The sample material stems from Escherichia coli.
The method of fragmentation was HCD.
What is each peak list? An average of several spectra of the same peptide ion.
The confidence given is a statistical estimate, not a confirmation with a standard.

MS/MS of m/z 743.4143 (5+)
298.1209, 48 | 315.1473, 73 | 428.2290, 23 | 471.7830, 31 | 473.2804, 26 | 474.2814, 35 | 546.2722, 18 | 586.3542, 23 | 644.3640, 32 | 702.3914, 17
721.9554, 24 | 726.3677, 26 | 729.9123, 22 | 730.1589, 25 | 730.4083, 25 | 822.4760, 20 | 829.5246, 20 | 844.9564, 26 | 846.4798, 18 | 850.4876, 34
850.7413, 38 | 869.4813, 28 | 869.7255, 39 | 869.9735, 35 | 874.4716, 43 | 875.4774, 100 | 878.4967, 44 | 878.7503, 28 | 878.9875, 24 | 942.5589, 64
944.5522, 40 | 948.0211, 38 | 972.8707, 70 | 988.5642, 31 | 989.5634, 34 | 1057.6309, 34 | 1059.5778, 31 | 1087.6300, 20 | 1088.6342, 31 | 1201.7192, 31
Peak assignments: 298.1209 b2-NH3, 315.1473 b2, 428.2290 b3, 702.3914 y19^3, 829.5246 y8, 844.9564 b15-NH3^2, 944.5522 y9, 948.0211 y17^2, 972.8707 y27^3, 1057.6309 y10
Call: WQILQKPPVFSLGNPIHDSEQKIIDAGKELLAK
Confidence: very likely, 90%
Molecular formula: C171H274N44O48